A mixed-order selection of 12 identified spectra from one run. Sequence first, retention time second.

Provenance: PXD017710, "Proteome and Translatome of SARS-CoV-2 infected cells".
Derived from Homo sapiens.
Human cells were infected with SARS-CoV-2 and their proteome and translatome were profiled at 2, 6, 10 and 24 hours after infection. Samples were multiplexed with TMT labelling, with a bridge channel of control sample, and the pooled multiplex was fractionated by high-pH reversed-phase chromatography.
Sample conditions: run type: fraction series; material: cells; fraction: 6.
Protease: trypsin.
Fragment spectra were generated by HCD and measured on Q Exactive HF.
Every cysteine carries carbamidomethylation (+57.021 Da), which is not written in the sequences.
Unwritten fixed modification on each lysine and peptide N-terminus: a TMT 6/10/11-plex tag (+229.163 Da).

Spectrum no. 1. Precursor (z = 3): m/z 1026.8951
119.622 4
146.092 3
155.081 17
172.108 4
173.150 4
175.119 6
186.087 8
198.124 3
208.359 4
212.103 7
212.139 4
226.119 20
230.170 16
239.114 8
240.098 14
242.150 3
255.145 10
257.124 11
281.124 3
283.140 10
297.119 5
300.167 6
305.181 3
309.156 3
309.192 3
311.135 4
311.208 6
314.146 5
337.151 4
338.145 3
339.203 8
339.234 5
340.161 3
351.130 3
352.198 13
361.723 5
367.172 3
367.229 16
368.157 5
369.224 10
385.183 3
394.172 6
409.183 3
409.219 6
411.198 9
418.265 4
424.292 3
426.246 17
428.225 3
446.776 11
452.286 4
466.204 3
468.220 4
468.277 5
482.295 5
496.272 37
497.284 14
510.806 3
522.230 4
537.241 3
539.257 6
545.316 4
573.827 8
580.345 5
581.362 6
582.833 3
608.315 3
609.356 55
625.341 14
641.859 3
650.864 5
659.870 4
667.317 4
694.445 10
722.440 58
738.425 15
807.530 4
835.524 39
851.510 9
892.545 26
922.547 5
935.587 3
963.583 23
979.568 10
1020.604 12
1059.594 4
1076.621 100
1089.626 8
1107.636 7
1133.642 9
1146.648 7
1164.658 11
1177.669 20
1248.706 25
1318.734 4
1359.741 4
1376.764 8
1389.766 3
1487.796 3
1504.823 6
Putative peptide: HELLLGAGSGPGAGQQQATPGALLQAGPPR - confident, 99%
Fragment annotation: 155.081 = int GP; 175.119 = y1; 186.087 = int GQ; 212.103 = int GPG; 226.119 = int PGA; 230.170 = intact tag; 242.150 = int LQ; 255.145 = y2-NH3; 257.124 = int QQ; 283.140 = int GPGA; 305.181 = b3^2; 314.146 = int GQQ; 339.203 = int PGAL; 339.234 = a1; 352.198 = y3-NH3; 361.723 = b4^2; 367.229 = b1; 369.224 = y3; 385.183 = int QQQ; 409.219 = y4-NH3; 411.198 = int PGAGQ; 418.265 = b5^2; 426.246 = y4; 446.776 = b6^2; 452.286 = int PGALL; 468.277 = a2; 482.295 = b7^2; 496.272 = b2; 497.284 = y5; 510.806 = b8^2; 539.257 = int PGAGQQ; 545.316 = b9-H2O^2; 573.827 = b10-H2O^2; 580.345 = int PGALLQ; 581.362 = a3; 582.833 = b10^2; 608.315 = y6-NH3; 609.356 = b3; 625.341 = y6; 650.864 = b12-H2O^2; 659.870 = b12^2; 694.445 = a4; 722.440 = b4; 738.425 = y7; 807.530 = a5; 835.524 = b5; 851.510 = y8; 892.545 = b6; 922.547 = y9; 935.587 = a7; 963.583 = b7; 979.568 = y10; 1020.604 = b8; 1059.594 = y11-NH3; 1076.621 = y11; 1089.626 = b9-H2O; 1107.636 = b9; 1146.648 = b10-H2O; 1164.658 = b10; 1177.669 = y12; 1248.706 = y13; 1318.734 = b12; 1359.741 = y14-NH3; 1376.764 = y14; 1389.766 = b13; 1487.796 = y15-NH3; 1504.823 = y15
RT (min): 89.1

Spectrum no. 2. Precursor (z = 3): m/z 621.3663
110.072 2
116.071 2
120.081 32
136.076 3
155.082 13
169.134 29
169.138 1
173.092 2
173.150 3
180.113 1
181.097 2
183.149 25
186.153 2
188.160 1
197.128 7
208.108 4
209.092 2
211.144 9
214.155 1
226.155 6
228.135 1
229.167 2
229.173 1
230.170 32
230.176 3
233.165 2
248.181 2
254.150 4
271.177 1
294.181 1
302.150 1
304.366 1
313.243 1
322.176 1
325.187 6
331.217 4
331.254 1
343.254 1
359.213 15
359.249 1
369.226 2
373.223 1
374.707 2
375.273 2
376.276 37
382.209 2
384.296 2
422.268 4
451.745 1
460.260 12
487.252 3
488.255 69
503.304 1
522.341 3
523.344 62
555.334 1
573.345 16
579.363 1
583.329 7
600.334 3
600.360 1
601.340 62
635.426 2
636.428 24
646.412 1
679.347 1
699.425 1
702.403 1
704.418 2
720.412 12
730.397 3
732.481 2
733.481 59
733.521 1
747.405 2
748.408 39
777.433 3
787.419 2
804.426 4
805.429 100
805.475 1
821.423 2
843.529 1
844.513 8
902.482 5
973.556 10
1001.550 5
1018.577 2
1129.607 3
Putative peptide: EEIFGPVQPLFK - confident, 99%
Fragment annotation: 120.081 = imm(F); 155.082 = int GP; 169.134 = int PV-CO; 183.149 = int PL-CO; 197.128 = int PV; 211.144 = int PL; 228.135 = int VQ; 230.170 = intact tag; 254.150 = int GPV; 302.150 = int FGP; 325.187 = int PVQ; 331.217 = a1; 359.213 = b1; 359.249 = y1-NH3; 376.276 = y1; 382.209 = int GPVQ; 460.260 = a2; 488.255 = b2; 523.344 = y2; 573.345 = a3; 583.329 = b3-H2O; 601.340 = b3; 636.428 = y3; 720.412 = a4; 730.397 = b4-H2O; 733.481 = y4; 748.408 = b4; 777.433 = a5; 787.419 = b5-H2O; 805.429 = b5; 844.513 = y5-NH3; 902.482 = b6; 973.556 = a7; 1001.550 = b7; 1129.607 = b8
RT (min): 124.1

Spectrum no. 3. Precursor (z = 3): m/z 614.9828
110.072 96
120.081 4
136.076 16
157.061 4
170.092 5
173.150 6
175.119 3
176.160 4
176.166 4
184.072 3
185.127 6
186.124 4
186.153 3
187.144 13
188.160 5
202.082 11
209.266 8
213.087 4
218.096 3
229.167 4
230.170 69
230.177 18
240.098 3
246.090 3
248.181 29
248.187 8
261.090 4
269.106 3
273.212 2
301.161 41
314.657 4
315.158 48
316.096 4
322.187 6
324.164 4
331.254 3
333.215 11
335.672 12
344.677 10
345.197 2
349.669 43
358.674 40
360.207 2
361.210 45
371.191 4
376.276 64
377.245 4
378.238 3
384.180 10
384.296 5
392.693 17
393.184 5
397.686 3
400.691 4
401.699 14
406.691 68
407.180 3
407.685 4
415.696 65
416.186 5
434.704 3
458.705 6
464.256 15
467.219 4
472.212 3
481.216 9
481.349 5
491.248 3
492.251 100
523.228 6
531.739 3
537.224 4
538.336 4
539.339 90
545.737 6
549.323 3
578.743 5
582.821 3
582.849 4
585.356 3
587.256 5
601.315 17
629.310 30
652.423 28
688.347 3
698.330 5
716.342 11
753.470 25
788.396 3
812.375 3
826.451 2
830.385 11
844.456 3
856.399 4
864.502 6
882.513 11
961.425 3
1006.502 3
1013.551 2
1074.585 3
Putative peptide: MMHSNMETLYK - confident, 99%
Fragment annotation: 110.072 = imm(H); 136.076 = imm(Y); 184.072 = int SN-H2O; 202.082 = int SN; 218.096 = int NM-CO; 230.170 = intact tag; 246.090 = int NM; 261.090 = int ME; 269.106 = int MH; 315.158 = b3^2; 333.215 = a1; 349.669 = b4-H2O^2; 358.674 = b4^2; 361.210 = b1; 376.276 = y1; 406.691 = b5-H2O^2; 407.180 = b5-NH3^2; 415.696 = b5^2; 464.256 = a2; 472.212 = b6-H2O^2; 481.216 = b6^2; 492.251 = b2; 537.224 = b7-NH3^2; 539.339 = y2; 545.737 = b7^2; 587.256 = b8-H2O^2; 601.315 = a3; 629.310 = b3; 652.423 = y3; 688.347 = a4; 698.330 = b4-H2O; 716.342 = b4; 753.470 = y4; 812.375 = b5-H2O; 830.385 = b5; 864.502 = y5-H2O; 882.513 = y5; 961.425 = b6; 1013.551 = y6
RT (min): 58.3

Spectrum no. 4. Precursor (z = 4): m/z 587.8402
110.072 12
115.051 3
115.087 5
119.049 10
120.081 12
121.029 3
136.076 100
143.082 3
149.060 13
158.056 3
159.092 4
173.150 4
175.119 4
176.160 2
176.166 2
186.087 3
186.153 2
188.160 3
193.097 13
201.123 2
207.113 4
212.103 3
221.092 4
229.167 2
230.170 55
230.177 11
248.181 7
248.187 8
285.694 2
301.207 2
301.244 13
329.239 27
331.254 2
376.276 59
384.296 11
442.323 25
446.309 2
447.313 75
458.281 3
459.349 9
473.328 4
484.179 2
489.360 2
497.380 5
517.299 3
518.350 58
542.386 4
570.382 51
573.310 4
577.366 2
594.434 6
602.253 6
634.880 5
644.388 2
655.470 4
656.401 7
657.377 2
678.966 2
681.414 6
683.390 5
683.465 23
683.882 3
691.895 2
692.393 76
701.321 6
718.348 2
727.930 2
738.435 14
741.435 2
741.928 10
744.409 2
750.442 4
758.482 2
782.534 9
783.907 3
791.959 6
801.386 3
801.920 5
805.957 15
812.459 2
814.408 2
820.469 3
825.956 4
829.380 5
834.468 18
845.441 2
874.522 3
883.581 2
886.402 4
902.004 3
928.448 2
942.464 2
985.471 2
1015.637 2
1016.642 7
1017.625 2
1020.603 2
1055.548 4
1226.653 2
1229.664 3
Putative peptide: VLQIVTNRDDVQGYAAK - confident, 99%
Fragment annotation: 115.087 = int AA-CO; 136.076 = imm(Y); 143.082 = int AA; 186.087 = int QG; 193.097 = int GY-CO; 201.123 = int VT; 221.092 = int GY; 230.170 = intact tag; 301.244 = a1; 329.239 = b1; 376.276 = y1; 442.323 = b2; 447.313 = y2; 518.350 = y3; 542.386 = a3; 570.382 = b3; 577.366 = b8^2; 634.880 = b9^2; 655.470 = a4; 681.414 = y4; 683.390 = b10-H2O^2; 683.465 = b4; 683.882 = b10-NH3^2; 692.393 = b10^2; 738.435 = y5; 741.928 = b11^2; 782.534 = b5; 783.907 = y12^2; 805.957 = b12^2; 825.956 = b13-NH3^2; 834.468 = b13^2; 883.581 = b6
RT (min): 81.6

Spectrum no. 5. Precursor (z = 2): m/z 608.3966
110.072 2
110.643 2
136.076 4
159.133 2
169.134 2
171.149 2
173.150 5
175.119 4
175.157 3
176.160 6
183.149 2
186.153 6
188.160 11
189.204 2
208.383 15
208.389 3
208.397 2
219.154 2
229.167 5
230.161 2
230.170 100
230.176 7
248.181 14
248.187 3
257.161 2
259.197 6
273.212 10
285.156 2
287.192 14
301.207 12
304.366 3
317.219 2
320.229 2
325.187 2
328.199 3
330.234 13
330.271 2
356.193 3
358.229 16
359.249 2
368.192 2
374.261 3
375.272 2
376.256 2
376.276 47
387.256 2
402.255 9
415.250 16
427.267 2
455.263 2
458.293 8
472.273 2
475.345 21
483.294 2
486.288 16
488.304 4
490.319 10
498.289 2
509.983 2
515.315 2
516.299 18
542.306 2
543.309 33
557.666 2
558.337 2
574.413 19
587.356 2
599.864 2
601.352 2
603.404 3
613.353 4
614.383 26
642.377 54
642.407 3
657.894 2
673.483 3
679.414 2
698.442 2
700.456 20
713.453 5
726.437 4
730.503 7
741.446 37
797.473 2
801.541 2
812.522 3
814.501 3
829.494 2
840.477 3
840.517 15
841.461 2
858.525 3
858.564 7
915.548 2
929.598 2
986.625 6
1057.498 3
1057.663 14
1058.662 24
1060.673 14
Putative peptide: GAGAGVVVK - confident, 99%
Fragment annotation: 230.170 = intact tag; 259.197 = a1; 285.156 = int GAGV; 287.192 = b1; 330.234 = a2; 358.229 = b2; 359.249 = y1-NH3; 376.276 = y1; 387.256 = a3; 415.250 = b3; 458.293 = a4; 475.345 = y2; 486.288 = b4; 515.315 = a5; 543.309 = b5; 574.413 = y3; 614.383 = a6; 642.377 = b6; 673.483 = y4; 713.453 = a7; 730.503 = y5; 741.446 = b7; 801.541 = y6; 812.522 = a8; 840.517 = b8; 858.564 = y7; 929.598 = y8
Probable co-eluting peptide: ATNPLNK, 2+, precursor 608.38. Ions: 402.255 = b2; 490.319 = y2; 516.299 = b3; 603.404 = y3; 613.353 = b4; 700.456 = y4; 726.437 = b5; 814.501 = y5; 840.477 = b6; 915.548 = y6
RT (min): 37.8

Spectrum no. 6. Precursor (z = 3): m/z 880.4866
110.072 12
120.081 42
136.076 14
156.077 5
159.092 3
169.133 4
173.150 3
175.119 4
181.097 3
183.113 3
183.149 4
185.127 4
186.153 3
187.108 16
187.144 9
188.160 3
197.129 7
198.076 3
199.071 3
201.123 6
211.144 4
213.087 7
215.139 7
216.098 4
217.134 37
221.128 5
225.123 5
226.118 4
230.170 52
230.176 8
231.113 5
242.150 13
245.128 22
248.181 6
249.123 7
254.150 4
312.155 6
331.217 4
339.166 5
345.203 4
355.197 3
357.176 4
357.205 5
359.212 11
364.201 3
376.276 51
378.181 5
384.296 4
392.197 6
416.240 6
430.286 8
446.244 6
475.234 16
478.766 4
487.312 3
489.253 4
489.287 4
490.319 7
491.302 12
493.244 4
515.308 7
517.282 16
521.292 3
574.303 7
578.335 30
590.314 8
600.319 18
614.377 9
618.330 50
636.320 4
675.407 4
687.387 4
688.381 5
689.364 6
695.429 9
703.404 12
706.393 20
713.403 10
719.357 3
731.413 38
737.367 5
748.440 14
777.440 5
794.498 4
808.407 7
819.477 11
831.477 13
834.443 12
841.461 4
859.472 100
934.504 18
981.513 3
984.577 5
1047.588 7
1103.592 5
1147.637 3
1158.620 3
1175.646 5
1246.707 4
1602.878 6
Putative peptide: ESATLQPFFTLQLDIQSDK - confident, 99%
Fragment annotation: 120.081 = imm(F); 187.144 = int TL-CO; 197.129 = int TL-H2O; 215.139 = int TL; 216.098 = int QS; 217.134 = int PF-CO; 221.128 = int FT-CO; 226.118 = int QP; 230.170 = intact tag; 231.113 = int FT-H2O; 242.150 = int LQ; 245.128 = int PF; 249.123 = int FT; 331.217 = a1; 357.176 = int QLD; 359.212 = b1; 376.276 = y1; 392.197 = int PFF; 446.244 = b2; 489.287 = a3; 491.302 = y2; 493.244 = int PFFT; 517.282 = b3; 578.335 = y3; 600.319 = b4-H2O; 618.330 = b4; 688.381 = y4-H2O; 689.364 = y4-NH3; 706.393 = y4; 713.403 = b5-H2O; 731.413 = b5; 819.477 = y5; 831.477 = a6; 841.461 = b6-H2O; 859.472 = b6; 934.504 = y6; 1047.588 = y7; 1103.592 = b8; 1158.620 = y8-NH3; 1175.646 = y8
RT (min): 126.7

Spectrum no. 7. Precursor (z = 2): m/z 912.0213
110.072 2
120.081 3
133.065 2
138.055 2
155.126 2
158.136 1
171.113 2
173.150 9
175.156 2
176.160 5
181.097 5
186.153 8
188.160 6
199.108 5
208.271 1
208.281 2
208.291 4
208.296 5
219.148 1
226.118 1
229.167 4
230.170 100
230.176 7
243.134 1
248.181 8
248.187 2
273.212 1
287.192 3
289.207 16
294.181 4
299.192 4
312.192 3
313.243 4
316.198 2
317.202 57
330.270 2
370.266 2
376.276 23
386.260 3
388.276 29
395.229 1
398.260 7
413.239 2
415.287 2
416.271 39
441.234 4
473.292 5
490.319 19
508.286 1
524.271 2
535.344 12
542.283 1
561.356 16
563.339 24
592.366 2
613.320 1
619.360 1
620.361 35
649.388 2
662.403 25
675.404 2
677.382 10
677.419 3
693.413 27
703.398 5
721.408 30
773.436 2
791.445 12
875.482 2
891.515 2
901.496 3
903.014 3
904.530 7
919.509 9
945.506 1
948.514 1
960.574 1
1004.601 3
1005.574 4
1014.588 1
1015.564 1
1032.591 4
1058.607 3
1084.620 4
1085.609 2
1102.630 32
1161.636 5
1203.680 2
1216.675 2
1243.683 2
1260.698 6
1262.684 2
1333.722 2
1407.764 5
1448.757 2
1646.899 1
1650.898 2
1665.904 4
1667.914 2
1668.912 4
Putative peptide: SVFGTPTLETANK - confident, 99%
Fragment annotation: 120.081 = imm(F); 171.113 = int TP-CO; 181.097 = int TP-H2O; 199.108 = int TP; 230.170 = intact tag; 243.134 = int LE; 289.207 = a1; 294.181 = int PTL-H2O; 312.192 = int PTL; 317.202 = b1; 376.276 = y1; 388.276 = a2; 398.260 = b2-H2O; 413.239 = int TPTL; 416.271 = b2; 441.234 = int PTLE; 473.292 = y2-NH3; 490.319 = y2; 535.344 = a3; 542.283 = int PTLET; 561.356 = y3; 563.339 = b3; 592.366 = a4; 613.320 = int PTLETA; 620.361 = b4; 662.403 = y4; 693.413 = a5; 703.398 = b5-H2O; 721.408 = b5; 773.436 = y5-H2O; 791.445 = y5; 891.515 = a7; 901.496 = b7-H2O; 903.014 = precursor-H2O^2; 904.530 = y6; 919.509 = b7; 1004.601 = a8; 1005.574 = y7; 1014.588 = b8-H2O; 1032.591 = b8; 1084.620 = y8-H2O; 1085.609 = y8-NH3; 1102.630 = y8; 1161.636 = b9; 1203.680 = y9; 1243.683 = y10-NH3; 1260.698 = y10; 1262.684 = b10; 1333.722 = b11; 1407.764 = y11
RT (min): 78.6

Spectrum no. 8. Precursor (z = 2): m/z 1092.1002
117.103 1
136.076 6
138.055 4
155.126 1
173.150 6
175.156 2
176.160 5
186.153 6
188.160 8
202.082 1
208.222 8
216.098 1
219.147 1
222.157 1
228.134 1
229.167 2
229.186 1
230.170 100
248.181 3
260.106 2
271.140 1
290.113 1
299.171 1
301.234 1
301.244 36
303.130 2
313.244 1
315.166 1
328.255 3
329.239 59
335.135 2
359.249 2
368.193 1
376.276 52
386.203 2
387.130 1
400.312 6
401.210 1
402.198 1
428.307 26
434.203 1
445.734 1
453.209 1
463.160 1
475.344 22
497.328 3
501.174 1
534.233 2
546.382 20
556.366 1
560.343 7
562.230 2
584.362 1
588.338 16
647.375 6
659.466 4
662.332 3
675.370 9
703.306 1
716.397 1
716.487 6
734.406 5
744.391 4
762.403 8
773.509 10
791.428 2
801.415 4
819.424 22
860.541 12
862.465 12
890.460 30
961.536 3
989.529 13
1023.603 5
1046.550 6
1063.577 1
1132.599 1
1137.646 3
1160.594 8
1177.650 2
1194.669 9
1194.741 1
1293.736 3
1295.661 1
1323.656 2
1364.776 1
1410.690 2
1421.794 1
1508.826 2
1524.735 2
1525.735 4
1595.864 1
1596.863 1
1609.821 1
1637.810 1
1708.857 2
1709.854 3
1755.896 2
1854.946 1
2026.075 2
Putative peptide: VVCSSGAVGNYSGGLAVK - confident, 99%
Fragment annotation: 136.076 = imm(Y); 202.082 = int SGG; 216.098 = int SGA; 228.134 = int GAV; 230.170 = intact tag; 260.106 = int VC; 271.140 = int VGN; 299.171 = int GGLA; 301.244 = a1; 303.130 = int SSGA; 315.166 = int SGAV; 329.239 = b1; 335.135 = int GNY; 359.249 = y1-NH3; 376.276 = y1; 400.312 = a2; 428.307 = b2; 434.203 = int VGNY; 475.344 = y2; 546.382 = y3; 560.343 = a3; 588.338 = b3; 647.375 = y11^2; 659.466 = y4; 675.370 = b4; 716.487 = y5; 734.406 = a5; 744.391 = b5-H2O; 762.403 = b5; 773.509 = y6; 791.428 = a6; 801.415 = b6-H2O; 819.424 = b6; 860.541 = y7; 862.465 = a7; 890.460 = b7; 961.536 = a8; 989.529 = b8; 1023.603 = y8; 1046.550 = b9; 1132.599 = a10; 1137.646 = y9; 1160.594 = b10; 1177.650 = y10-NH3; 1194.669 = y10; 1293.736 = y11; 1295.661 = a11; 1323.656 = b11; 1364.776 = y12; 1410.690 = b12; 1421.794 = y13; 1508.826 = y14; 1524.735 = b14; 1595.864 = y15; 1596.863 = y15 iso1; 1609.821 = a15; 1637.810 = b15; 1708.857 = b16; 1709.854 = b16 iso1; 1755.896 = y16; 1854.946 = y17
RT (min): 76.5

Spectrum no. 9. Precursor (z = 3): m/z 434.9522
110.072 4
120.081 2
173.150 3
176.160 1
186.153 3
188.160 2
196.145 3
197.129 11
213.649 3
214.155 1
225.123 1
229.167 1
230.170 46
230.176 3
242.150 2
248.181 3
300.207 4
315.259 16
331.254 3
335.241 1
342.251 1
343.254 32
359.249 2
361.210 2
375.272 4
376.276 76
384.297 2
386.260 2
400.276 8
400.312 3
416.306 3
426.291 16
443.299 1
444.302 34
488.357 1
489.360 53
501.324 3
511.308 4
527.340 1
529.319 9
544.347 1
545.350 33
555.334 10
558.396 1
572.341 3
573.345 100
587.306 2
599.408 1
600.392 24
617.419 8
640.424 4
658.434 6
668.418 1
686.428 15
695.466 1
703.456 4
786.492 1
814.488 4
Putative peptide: ITELQLK - confident, 99%
Fragment annotation: 214.155 = int LQ-CO; 230.170 = intact tag; 242.150 = int LQ; 315.259 = a1; 343.254 = b1; 359.249 = y1-NH3; 376.276 = y1; 416.306 = a2; 426.291 = b2-H2O; 444.302 = b2; 489.360 = y2; 545.350 = a3; 555.334 = b3-H2O; 573.345 = b3; 599.408 = y3-H2O; 600.392 = y3-NH3; 617.419 = y3; 658.434 = a4; 668.418 = b4-H2O; 686.428 = b4; 786.492 = a5; 814.488 = b5
RT (min): 79.9

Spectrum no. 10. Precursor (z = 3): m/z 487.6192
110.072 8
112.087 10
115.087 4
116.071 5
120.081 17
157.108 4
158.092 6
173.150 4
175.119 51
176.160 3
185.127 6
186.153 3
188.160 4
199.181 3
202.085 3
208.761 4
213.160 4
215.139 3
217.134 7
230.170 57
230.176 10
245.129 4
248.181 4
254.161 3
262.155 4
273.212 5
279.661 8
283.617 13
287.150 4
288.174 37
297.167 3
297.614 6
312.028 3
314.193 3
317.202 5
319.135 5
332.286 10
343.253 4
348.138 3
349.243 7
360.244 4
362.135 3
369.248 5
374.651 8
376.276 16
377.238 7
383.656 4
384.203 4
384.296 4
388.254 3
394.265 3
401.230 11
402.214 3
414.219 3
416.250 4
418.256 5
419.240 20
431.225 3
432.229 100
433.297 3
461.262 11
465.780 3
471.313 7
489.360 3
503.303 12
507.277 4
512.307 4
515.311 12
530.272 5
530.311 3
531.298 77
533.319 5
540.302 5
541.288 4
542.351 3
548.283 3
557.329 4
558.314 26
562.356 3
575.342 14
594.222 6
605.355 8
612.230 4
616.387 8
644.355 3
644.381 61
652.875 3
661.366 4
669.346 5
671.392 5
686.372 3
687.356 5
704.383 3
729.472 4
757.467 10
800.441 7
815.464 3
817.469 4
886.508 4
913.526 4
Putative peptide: SDVLLEPFRR - confident, 99%
Fragment annotation: 112.087 = imm(R-NH3); 120.081 = imm(F); 157.108 = y1-H2O; 158.092 = y1-NH3; 175.119 = y1; 213.160 = int VL; 217.134 = int PF-CO; 230.170 = intact tag; 245.129 = int PF; 279.661 = y4-NH3^2; 288.174 = y4^2; 314.193 = y2-NH3; 317.202 = b1; 401.230 = int PFR; 414.219 = b2-H2O; 432.229 = b2; 461.262 = y3-NH3; 465.780 = y7^2; 503.303 = a3; 515.311 = y8^2; 530.272 = int EPFR; 531.298 = b3; 557.329 = y4-H2O; 558.314 = y4-NH3; 575.342 = y4; 616.387 = a4; 644.381 = b4; 686.372 = y5-H2O; 687.356 = y5-NH3; 704.383 = y5; 729.472 = a5; 757.467 = b5; 800.441 = y6-NH3; 817.469 = y6; 886.508 = b6; 913.526 = y7-NH3
RT (min): 72.0

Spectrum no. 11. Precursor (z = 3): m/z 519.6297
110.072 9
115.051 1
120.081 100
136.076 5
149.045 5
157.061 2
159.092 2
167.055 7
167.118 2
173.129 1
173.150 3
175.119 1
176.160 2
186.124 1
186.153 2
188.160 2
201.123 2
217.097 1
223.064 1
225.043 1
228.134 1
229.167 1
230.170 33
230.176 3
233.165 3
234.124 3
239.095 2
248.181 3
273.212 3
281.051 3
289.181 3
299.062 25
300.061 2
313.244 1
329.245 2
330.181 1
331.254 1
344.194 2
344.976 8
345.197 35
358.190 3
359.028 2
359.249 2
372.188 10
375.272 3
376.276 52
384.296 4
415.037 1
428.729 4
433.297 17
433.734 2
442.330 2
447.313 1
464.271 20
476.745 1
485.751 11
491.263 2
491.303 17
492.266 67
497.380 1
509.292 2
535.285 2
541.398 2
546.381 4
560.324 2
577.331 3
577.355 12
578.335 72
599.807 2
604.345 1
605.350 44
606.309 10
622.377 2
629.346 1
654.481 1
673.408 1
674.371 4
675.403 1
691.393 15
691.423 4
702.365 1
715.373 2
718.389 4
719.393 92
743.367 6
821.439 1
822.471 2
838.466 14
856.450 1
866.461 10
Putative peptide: DFINFISDK - confident, 99%
Fragment annotation: 120.081 = imm(F); 173.129 = int IS-CO; 201.123 = int IS; 228.134 = int IN; 230.170 = intact tag; 345.197 = b1; 359.249 = y1-NH3; 376.276 = y1; 464.271 = a2; 491.303 = y2; 492.266 = b2; 560.324 = y3-H2O; 577.355 = a3; 578.335 = y3; 605.350 = b3; 673.408 = y4-H2O; 691.393 = a4; 691.423 = y4; 702.365 = b4-NH3; 719.393 = b4; 838.466 = a5; 866.461 = b5
RT (min): 114.2

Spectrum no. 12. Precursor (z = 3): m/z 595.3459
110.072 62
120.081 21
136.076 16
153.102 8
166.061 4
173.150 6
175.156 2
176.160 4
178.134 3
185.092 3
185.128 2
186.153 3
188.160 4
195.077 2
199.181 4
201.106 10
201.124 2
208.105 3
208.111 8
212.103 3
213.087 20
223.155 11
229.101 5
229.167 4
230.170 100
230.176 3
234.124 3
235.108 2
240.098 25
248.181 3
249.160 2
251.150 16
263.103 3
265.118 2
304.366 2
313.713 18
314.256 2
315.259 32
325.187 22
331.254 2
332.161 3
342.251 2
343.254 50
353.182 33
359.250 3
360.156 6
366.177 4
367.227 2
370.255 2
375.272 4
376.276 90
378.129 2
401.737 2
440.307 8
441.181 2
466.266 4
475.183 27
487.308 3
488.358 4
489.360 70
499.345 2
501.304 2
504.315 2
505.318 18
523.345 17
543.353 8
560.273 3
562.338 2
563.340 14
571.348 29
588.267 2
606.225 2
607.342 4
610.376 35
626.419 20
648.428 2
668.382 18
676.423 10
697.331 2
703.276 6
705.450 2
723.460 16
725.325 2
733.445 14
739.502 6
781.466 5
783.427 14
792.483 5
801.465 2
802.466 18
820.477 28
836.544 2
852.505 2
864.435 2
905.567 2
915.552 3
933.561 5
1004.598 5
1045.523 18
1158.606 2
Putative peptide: IPMPDFDLHLK - confident, 99%
Fragment annotation: 110.072 = imm(H); 120.081 = imm(F); 185.092 = int PD-CO; 201.106 = int PM-CO; 213.087 = int PD; 223.155 = int LH-CO; 229.101 = int PM; 230.170 = intact tag; 235.108 = int DF-CO; 251.150 = int LH; 263.103 = int DF; 313.713 = y3^2; 315.259 = a1; 343.254 = b1; 359.250 = y1-NH3; 360.156 = int PDF; 366.177 = int DLH; 370.255 = y4^2; 376.276 = y1; 378.129 = int DFD; 440.307 = b2; 441.181 = int PMPD; 475.183 = int PDFD; 489.360 = y2; 501.304 = y6^2; 543.353 = a3; 571.348 = b3; 588.267 = int PDFDL; 607.342 = y8^2; 626.419 = y3; 703.276 = int PMPDFD; 725.325 = int PDFDLH; 739.502 = y4; 783.427 = b5; 1045.523 = b7; 1158.606 = b8
RT (min): 120.5